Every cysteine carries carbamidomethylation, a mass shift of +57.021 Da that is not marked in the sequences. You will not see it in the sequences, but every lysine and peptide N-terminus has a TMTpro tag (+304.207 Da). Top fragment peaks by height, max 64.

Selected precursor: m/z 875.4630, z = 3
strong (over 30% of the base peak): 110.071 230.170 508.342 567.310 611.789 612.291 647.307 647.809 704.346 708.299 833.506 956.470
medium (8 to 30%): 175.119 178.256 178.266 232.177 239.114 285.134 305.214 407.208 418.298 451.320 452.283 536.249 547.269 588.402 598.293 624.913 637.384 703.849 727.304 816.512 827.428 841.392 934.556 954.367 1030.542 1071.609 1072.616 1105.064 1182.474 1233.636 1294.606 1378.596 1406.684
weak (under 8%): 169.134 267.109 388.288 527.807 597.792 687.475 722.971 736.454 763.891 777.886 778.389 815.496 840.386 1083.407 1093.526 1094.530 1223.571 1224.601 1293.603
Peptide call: FDPYEHEALFHTPVEGK
Confidence in the match: secure, 99%
Elemental formula: C110[13C]14H180N24[15N]4O34 | Share of listed intensity explained: 65%
What each peak is:
| m/z | ion |
|---|---|
| 110.071 | Imm-H |
| 239.114 | int(HT) |
| 267.109 | int(EH) |
| 285.134 | int(FH) |
| 305.214 | whole tag |
| 451.320 | y1 |
| 452.283 | b1 |
| 508.342 | y2 |
| 547.269 | b6 2+ |
| 567.310 | b2 |
| 611.789 | b7 2+ |
| 612.291 | b7 2+ iso1 |
| 637.384 | y3 |
| 647.307 | b8 2+ |
| 647.809 | b8 2+ iso1 |
| 703.849 | b9 2+ |
| 727.304 | int(PYEHEA) |
| 736.454 | y4 |
| 815.496 | y5-H2O |
| 827.428 | b4 |
| 833.506 | y5 |
| 934.556 | y6 |
| 956.470 | b5 |
| 1071.609 | y7 |
| 1072.616 | y7 iso1 |
| 1093.526 | b6 |
| 1094.530 | b6 iso1 |
| 1293.603 | b8 |
| 1294.606 | b8 iso1 |
| 1406.684 | b9 |

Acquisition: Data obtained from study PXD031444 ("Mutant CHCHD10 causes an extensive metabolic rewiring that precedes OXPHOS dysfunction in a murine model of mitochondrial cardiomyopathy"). organism=Mus musculus. Sample conditions: material: heart. The digestion used trypsin. Fragmentation by HCD; spectra measured on Orbitrap Fusion Lumos.